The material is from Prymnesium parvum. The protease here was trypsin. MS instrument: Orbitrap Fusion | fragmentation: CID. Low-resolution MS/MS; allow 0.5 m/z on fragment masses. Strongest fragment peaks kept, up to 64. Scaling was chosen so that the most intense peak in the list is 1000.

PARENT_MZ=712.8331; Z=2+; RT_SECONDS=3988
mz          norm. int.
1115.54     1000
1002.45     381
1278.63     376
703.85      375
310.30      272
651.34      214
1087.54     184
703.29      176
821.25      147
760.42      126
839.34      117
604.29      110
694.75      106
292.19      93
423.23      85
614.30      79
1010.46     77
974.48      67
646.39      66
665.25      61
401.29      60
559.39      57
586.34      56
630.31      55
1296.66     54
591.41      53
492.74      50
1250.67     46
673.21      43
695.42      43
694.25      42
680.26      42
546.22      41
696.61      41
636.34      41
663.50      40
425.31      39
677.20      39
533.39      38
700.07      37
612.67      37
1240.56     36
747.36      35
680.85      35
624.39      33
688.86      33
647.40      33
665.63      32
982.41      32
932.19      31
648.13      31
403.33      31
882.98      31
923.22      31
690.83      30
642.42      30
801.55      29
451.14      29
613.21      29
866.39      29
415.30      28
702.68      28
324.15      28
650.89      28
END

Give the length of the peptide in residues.
11 residues long.

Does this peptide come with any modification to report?
Yes. Modification list: formylation on the N-terminus.

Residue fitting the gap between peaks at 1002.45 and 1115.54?
For a gap of 113.09, the match is leucine or isoleucine (L/I), with residue mass 113.08.

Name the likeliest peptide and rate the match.
(fo)-RTESYSSYIYK - 85%

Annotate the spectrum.
292.19 y2-H2O, 310.30 y2, 415.30 b3, 423.23 y3, 586.34 y4, 665.25 b5, 703.85 prec-H2O^2, 760.42 y6, 821.25 b7-H2O, 839.34 b7, 974.48 a8, 1002.45 b8, 1010.46 y8, 1087.54 a9, 1115.54 b9, 1240.56 y10, 1278.63 b10

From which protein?
Histone H2B (AB1Y20_019097, A0AB34JQG1), residues 30 to 40 (other genes whose proteins hold it: 1).

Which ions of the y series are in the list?
y2, y3, y4, y6, y8 and y10.

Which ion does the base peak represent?
Peak at m/z 1115.54, assigned b9: the first 9 residues (RTESYSSYI), charge 1+.

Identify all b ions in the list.
b3, b5, b7, b8, b9 and b10.